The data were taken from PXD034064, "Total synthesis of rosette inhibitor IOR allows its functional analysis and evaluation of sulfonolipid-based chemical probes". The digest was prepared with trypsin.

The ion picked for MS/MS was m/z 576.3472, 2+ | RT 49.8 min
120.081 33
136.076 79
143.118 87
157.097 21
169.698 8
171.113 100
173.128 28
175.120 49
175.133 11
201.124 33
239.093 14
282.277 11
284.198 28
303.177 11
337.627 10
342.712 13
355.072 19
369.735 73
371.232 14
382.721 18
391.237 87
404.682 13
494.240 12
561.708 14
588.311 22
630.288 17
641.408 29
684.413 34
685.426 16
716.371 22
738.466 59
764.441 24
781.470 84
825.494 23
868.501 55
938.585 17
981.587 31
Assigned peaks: 143.12 a2, 171.11 b2, 173.13 int LS-CO, 175.12 y1, 201.12 int LS, 284.20 b3, 303.18 y2, 342.71 y5++, 371.23 b4, 382.72 y6-NH3++, 391.24 y6++, 684.41 y5, 764.44 y6-NH3, 781.47 y6, 868.50 y7, 981.59 y8
Leading candidate: AVLSPPK[+43.0058]IQR (prob. 90%)
Modifications: carbamylation on K7 | Formula: C51H90N16O14 | Theoretical neutral mass: 1150.6822 Da | Precursor error: -2.1 ppm | Intensity explained: 57% | Cleavages seen: 6 of 9 | Protein match: Ras-related C3 botulinum toxin substrate 1 (PTSG_10198, F2UQL1) | Location: 175-184 | Taxon: Salpingoeca rosetta | Measured neutral mass: 1150.680 Da